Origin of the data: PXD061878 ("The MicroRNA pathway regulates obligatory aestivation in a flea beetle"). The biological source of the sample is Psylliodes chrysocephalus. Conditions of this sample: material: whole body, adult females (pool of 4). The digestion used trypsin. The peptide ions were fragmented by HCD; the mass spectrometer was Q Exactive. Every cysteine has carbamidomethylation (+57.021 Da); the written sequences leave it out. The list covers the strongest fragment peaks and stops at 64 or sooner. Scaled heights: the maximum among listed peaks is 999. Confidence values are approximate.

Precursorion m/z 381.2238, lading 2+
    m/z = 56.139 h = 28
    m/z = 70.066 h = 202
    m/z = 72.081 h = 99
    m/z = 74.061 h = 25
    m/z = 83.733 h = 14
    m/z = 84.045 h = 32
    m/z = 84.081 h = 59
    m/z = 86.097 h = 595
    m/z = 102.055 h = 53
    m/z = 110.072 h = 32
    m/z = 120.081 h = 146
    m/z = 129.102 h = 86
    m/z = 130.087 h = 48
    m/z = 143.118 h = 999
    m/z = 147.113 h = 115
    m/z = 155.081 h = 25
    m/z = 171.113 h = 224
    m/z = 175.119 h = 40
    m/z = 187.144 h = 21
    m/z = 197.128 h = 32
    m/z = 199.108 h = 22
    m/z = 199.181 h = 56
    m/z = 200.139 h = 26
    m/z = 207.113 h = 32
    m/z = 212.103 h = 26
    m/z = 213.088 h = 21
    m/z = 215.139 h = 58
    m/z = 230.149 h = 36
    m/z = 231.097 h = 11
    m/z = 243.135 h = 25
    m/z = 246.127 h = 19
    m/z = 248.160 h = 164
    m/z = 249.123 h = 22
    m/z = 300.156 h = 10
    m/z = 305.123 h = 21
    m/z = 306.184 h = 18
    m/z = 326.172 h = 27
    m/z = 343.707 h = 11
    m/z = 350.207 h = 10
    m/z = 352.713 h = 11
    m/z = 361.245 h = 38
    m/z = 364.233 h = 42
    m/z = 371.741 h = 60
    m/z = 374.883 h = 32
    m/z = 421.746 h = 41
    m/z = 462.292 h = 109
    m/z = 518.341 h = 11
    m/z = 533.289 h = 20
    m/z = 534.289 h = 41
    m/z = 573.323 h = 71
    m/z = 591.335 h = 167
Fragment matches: {"74.061": "immonium T", "84.045": "immonium E-18", "84.081": "immonium K-17", "86.097": "immonium L/I", "102.055": "immonium E", "129.102": "y1-18", "130.087": "y1-17", "143.118": "a2", "147.113": "y1", "171.113": "b2", "187.144": "TL-28 internal", "197.128": "TL-18 internal", "213.088": "ET-18 internal", "215.139": "TL internal", "230.149": "y2-18", "231.097": "ET internal", "243.135": "LE internal", "248.160": "y2", "300.156": "b3", "343.707": "y6-18^2", "352.713": "y6^2", "361.245": "y3", "462.292": "y4", "573.323": "y5-18", "591.335": "y5"}
Suggested sequence: GLETLTK 99%
Modified residues: none; Molecular formula: C33H60N8O12; Calculated mass: 760.4331 Da; Precursor mass error: -0.0 ppm; Matched intensity: 73%; Bond coverage: 6 of 6